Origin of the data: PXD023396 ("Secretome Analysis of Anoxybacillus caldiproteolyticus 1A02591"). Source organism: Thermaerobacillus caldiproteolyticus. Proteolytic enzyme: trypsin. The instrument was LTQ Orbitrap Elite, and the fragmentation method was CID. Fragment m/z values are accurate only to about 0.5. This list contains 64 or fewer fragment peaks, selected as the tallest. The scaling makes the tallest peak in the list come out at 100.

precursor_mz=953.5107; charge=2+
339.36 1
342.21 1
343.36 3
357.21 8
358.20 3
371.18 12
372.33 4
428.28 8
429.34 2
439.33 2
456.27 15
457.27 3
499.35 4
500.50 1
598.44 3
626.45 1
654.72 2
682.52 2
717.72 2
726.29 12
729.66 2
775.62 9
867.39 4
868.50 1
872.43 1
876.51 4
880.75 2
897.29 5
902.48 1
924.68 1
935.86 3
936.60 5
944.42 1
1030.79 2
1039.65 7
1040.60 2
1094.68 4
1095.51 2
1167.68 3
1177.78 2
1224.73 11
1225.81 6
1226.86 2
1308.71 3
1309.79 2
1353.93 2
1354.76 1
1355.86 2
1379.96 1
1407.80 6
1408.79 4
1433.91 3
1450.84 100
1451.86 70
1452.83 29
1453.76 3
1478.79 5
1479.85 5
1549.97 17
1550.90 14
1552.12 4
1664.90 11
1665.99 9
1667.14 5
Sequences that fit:
* LKDVPEGQYFMVAAPLK, 0.99
Mods: none | Matched intensity: 74% | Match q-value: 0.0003 | Neutral mass: 1905.007 Da | Residues the ladder does not order: L1-K2, P5-E6, F10-M11, A14-K17
Interpreted peaks: {"y5+": 499.35, "y6+": 598.44, "y8+": 876.51, "y9+": 1039.65, "y10+": 1167.68, "y11+": 1224.73, "y13+": 1450.84, "y13++": 726.29, "y14+": 1549.97, "y15+": 1664.90, "b4+": 456.27, "b8+": 867.39, "b11+": 1308.71, "b12+": 1407.80, "b13+": 1478.79, "y13-NH3+": 1433.91, "b4-NH3+": 439.33, "b3+ or y3+": 357.21, "y14++ or b14++": 775.62, "b4+ isotope": 457.27, "y5+ isotope": 500.50, "b8+ isotope": 868.50, "y9+ isotope": 1040.60, "y11+ isotope": 1225.81, "b11+ isotope": 1309.79, "b12+ isotope": 1408.79, "y13+ isotope": 1451.86, "b13+ isotope": 1479.85, "y14+ isotope": 1550.90, "y15+ isotope": 1665.99}